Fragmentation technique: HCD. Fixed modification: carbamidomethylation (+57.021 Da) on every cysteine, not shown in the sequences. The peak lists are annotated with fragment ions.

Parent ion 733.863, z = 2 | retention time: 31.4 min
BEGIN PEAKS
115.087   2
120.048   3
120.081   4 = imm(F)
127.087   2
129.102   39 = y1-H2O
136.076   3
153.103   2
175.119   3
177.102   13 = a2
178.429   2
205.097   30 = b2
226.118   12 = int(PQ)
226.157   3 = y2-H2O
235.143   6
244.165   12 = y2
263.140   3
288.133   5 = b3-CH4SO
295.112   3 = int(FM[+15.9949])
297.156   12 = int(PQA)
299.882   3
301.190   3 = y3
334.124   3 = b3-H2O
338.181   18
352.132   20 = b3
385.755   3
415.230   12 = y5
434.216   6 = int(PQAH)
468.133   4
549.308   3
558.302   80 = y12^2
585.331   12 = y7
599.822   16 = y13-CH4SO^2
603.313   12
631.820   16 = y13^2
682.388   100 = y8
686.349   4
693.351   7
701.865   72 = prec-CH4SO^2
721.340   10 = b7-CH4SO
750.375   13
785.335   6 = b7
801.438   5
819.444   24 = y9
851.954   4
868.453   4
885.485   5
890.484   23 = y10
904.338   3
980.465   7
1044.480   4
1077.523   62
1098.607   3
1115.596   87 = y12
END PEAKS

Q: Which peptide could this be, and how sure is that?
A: {"GFM[+15.9949]PQAHPGLGGGPK": 0.99}

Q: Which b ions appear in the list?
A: b2, b3 and b7.

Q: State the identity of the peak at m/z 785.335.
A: For m/z 785.335, the assignment is b7: the first 7 residues (GFMPQAH), charge 1+.

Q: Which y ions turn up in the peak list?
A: y2, y3, y5, y7, y8, y9, y10, y12 and y13.